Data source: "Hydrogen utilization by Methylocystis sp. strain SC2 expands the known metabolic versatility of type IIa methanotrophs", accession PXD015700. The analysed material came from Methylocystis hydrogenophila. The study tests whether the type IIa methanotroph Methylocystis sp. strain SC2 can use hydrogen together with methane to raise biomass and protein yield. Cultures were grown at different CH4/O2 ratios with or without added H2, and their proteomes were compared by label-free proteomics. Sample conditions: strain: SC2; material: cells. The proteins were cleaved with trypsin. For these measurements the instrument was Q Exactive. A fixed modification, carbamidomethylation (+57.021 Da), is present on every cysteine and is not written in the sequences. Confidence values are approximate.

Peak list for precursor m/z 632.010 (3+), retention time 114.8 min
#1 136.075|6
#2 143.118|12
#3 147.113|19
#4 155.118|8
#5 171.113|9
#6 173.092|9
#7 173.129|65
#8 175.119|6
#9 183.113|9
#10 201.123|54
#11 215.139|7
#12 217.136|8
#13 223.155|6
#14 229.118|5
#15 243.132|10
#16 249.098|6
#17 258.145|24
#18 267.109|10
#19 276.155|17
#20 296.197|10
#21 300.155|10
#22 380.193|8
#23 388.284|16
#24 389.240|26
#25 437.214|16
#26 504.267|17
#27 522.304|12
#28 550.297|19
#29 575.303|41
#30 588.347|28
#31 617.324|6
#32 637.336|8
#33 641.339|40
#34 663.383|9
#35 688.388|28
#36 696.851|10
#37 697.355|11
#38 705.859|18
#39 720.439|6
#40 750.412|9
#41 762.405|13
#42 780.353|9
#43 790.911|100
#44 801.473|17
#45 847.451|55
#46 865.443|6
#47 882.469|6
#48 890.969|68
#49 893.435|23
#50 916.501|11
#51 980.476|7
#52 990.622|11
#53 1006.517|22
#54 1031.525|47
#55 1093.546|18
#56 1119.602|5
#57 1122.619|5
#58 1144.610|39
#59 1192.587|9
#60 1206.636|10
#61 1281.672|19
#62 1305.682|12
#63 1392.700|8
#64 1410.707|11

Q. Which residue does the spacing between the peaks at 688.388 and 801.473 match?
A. The spacing of 113.085 matches leucine or isoleucine (L/I), whose residue mass is 113.084.

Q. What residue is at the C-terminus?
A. Residue: lysine (K).

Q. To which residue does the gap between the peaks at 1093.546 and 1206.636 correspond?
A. The spacing comes out at 113.090. That corresponds to leucine or isoleucine (L/I), residue mass 113.084.

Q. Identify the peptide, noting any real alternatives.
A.
  LSIGIEHIDDIIADLEK | confident, 99%

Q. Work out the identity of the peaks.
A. 143.118 [int IG-CO] | 147.113 [y1] | 171.113 [int IG] | 173.129 [a2] | 183.113 [b2-H2O] | 201.123 [b2] | 215.139 [int IE-CO] | 229.118 [int ID] | 243.132 [int IE] | 249.098 [int EH-H2O] | 258.145 [y2-H2O] | 267.109 [int EH] | 276.155 [y2] | 296.197 [b3-H2O] | 300.155 [int GIE] | 380.193 [int IEH] | 389.240 [y3] | 437.214 [int GIEH] | 504.267 [y4] | 575.303 [y5] | 641.339 [y11++] | 688.388 [y6] | 696.851 [y12-H2O++] | 697.355 [y12-H2O++ isotope] | 705.859 [y12++] | 750.412 [b7] | 762.405 [y13++] | 790.911 [y14++] | 801.473 [y7] | 847.451 [y15++] | 890.969 [y16++] | 916.501 [y8] | 1031.525 [y9] | 1093.546 [b10] | 1144.610 [y10] | 1206.636 [b11] | 1281.672 [y11] | 1392.700 [y12-H2O] | 1410.707 [y12]

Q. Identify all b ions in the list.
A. b2, b7, b10 and b11.

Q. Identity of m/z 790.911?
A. m/z 790.911 is due to y14++, that is, the last 14 residues (GIEHIDDIIADLEK), charge 2+.

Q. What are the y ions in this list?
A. y1, y2, y3, y4, y5, y6, y7, y8, y9, y10, y11, y12, y13, y14, y15 and y16.